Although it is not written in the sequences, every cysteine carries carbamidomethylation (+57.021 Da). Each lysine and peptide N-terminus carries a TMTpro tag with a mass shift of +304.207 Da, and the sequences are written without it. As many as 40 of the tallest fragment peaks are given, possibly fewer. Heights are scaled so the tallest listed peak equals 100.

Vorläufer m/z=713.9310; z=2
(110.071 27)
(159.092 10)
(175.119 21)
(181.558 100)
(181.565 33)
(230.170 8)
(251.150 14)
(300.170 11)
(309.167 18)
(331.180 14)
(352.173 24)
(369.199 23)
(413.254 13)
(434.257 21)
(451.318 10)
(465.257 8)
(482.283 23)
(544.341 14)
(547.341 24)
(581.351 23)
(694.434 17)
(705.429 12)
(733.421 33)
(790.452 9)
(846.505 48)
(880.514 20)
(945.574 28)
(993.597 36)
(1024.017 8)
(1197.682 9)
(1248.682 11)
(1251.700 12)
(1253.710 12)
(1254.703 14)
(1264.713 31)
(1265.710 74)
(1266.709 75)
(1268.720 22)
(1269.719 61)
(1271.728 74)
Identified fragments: 110.071 is Imm-H; 159.092 is Imm-W; 175.119 is y1; 352.173 is y3-NH3; 369.199 is y3; 413.254 is int LWL; 434.257 is b1; 465.257 is y4-NH3; 482.283 is y4; 547.341 is b2; 581.351 is y5; 694.434 is y6; 705.429 is a3; 733.421 is b3; 846.505 is b4; 880.514 is y7; 945.574 is b5; 993.597 is y8
Best match: ELWLVIHGR, secure, 99%
Modifications: only the fixed ones
Formula: C61[13C]7H108N16[15N]2O15
Calculated monoisotopic mass: 1425.8417 Da
Precursor error: +4.0 ppm
Intensity explained: 39%
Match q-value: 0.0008
Protein: Cytochrome b5 type B (CYB5B, O43169)
Taxon: Homo sapiens

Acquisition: The sample under study is from Homo sapiens. Sample conditions: strain: HEK293T; material: cell lysate; extract: DBIA-labelled cysteine peptides, streptavidin enrichment. Proteolytic enzyme: trypsin. The measurements used Orbitrap Eclipse as the mass spectrometer and HCD for fragmentation.